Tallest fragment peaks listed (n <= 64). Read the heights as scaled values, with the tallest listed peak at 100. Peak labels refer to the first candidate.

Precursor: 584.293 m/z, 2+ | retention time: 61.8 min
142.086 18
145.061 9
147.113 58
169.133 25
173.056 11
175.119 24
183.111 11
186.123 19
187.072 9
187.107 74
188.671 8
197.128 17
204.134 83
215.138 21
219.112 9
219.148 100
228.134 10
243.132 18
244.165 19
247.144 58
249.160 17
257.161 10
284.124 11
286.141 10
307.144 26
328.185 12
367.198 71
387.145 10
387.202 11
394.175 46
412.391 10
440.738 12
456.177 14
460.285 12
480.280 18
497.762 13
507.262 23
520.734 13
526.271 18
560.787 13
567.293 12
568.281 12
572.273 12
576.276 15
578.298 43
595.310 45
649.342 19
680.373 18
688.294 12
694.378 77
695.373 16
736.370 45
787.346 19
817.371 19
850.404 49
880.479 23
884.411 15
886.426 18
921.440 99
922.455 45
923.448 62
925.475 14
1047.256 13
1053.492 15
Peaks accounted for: 219.148: a2; 921.440: y9; 247.144: b2; 147.113: y1; 850.404: y8; 394.175: y3; 736.370: y7; 578.298: y5; 307.144: y2; 507.262: y4; 649.342: y6; 572.273: b6-18
Interpretation: VFANSAALSC[Carbamidomethyl]K
Confidence: 0.99
Other contenders: n/a
Formula: C50H82N14O16S
Calculated mass: 1166.5754 Da
Matched intensity: 34%
Bond coverage: 9 of 10
Protein: Cell wall surface anchor family protein (Bd2740, Q6MJN2)
Residues: 98-108
Organism: Bdellovibrio bacteriovorus
Residues the ladder does not order: V1-F2

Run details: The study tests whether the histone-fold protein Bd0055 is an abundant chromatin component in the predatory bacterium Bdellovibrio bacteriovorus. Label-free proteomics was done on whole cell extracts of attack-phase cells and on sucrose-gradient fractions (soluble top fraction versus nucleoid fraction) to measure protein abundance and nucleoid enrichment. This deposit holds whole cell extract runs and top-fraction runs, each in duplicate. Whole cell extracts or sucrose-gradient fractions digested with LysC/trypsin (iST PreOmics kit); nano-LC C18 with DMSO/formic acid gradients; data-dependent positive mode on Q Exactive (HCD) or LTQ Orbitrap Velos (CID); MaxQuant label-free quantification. Conditions of this sample: organism: Bdellovibrio bacteriovorus; material: cells; extract: whole cell extract; method: Q Exactive, HCD, 120 min gradient. The peptides result from digestion with trypsin. Fragmentation was done with HCD.